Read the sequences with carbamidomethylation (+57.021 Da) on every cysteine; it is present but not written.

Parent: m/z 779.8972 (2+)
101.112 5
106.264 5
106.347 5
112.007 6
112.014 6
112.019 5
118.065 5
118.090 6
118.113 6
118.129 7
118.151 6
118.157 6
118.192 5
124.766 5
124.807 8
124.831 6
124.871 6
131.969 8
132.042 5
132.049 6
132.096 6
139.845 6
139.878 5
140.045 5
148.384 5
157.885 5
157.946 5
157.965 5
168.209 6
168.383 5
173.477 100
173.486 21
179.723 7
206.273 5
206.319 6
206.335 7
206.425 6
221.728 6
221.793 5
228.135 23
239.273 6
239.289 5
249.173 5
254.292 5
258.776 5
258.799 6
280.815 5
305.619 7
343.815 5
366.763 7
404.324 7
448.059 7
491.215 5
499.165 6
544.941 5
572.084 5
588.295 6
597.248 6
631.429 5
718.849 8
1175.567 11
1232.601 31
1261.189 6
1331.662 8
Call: VQVGPWSTLSEAER
Chance of being right: 0.60
Neutral mass: 1557.780 Da
Peak labels:
101.112 5 ?
106.264 5 ?
106.347 5 ?
112.007 6 ?
112.014 6 ?
112.019 5 ?
118.065 5 ?
118.090 6 ?
118.113 6 ?
118.129 7 ?
118.151 6 ?
118.157 6 ?
118.192 5 ?
124.766 5 ?
124.807 8 ?
124.831 6 ?
124.871 6 ?
131.969 8 ?
132.042 5 ?
132.049 6 ?
132.096 6 ?
139.845 6 ?
139.878 5 ?
140.045 5 ?
148.384 5 ?
157.885 5 ?
157.946 5 ?
157.965 5 ?
168.209 6 ?
168.383 5 ?
173.477 100 ?
173.486 21 ?
179.723 7 ?
206.273 5 ?
206.319 6 ?
206.335 7 ?
206.425 6 ?
221.728 6 ?
221.793 5 ?
228.135 23 b2
239.273 6 ?
239.289 5 ?
249.173 5 ?
254.292 5 ?
258.776 5 ?
258.799 6 ?
280.815 5 ?
305.619 7 ?
343.815 5 ?
366.763 7 ?
404.324 7 ?
448.059 7 ?
491.215 5 ?
499.165 6 ?
544.941 5 ?
572.084 5 ?
588.295 6 y10++
597.248 6 ?
631.429 5 ?
718.849 8 ?
1175.567 11 y10
1232.601 31 y11
1261.189 6 ?
1331.662 8 y12

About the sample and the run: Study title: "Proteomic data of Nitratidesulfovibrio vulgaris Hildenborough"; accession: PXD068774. Species: Nitratidesulfovibrio vulgaris str. Hildenborough. Experimental condition: strain: Hildenborough DSM 644; material: whole cell pellet; treatment: no sulfamethoxazole; dose: 0 µM; medium: hydrogen, acetate, sulfate; time: day 31, late stationary phase; extract: tryptic digest of crude extract. The proteins were cleaved with trypsin. Instrument and fragmentation method: Orbitrap Fusion, HCD.